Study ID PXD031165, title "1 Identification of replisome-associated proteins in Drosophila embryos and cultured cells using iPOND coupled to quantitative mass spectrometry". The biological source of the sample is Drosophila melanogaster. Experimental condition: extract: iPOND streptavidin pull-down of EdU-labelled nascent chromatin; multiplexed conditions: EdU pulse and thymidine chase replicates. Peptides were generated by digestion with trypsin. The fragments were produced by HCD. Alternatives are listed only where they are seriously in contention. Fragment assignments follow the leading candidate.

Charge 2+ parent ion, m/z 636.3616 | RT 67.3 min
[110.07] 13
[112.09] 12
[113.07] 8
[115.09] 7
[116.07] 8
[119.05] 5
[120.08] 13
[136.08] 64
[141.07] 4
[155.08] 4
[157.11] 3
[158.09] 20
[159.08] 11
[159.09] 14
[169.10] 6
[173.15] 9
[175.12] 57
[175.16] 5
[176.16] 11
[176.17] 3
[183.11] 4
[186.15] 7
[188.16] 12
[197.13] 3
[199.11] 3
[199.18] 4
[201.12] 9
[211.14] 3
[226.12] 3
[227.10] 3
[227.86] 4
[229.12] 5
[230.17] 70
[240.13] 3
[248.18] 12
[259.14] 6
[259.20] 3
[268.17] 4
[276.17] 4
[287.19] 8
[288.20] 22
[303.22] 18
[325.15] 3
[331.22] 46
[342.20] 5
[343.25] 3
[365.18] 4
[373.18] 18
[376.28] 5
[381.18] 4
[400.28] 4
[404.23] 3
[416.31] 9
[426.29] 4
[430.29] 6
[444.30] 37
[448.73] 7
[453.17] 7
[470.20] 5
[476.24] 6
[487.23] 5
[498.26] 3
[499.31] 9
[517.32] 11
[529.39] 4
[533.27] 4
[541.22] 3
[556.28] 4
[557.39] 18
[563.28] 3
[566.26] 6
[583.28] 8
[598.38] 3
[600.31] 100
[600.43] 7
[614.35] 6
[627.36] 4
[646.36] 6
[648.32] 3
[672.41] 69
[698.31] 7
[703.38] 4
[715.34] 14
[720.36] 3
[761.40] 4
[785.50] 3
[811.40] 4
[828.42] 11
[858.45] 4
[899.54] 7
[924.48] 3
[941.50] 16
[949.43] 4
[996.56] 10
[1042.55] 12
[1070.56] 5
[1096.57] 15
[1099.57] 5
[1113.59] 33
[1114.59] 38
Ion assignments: 175.12: y1 +R, 276.17: y2 +T, 487.23: y4 +D[-18.0106]N, 600.31: y5 +I, 715.34: y6 +D, 828.42: y7 +L, 941.50: y8 +L, 331.22: b1 +[+229.1629]-T, 444.30: b2 +L, 557.39: b3 +L, 672.41: b4 +D, 785.50: b5 +I, 996.56: b7 +D[-18.0106]N, 157.11: y1-H2O, 158.09: y1-NH3, 259.14: y2-NH3, 373.18: y3-NH3, 470.20: y4-NH3, 583.28: y5-NH3, 698.31: y6-NH3, 811.40: y7-NH3, 924.48: y8-NH3, 426.29: b2-H2O, 303.22: a1, 416.31: a2, 529.39: a3, 627.36: parent-H2O++, 201.12: internal-LD-CO, 229.12: internal-LD, 325.15: internal-ID[-18.0106]N, 342.20: internal-LLD, 112.09: Imm-R-NH3, 230.17: intact tag
Sequence: [+229.1629]-TLLDID[-18.0106]NTR, 0.90
Mass error: +0.2 ppm | Share of listed intensity explained: 53% | Backbone bonds with an ion: 7 of 8 | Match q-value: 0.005 | From protein: Keratin, type I cytoskeletal 9 (KRT9, P35527) | Protein positions: 225-233 | Neutral mass: 1270.709 Da | Order not shown by the fragments: D6-N7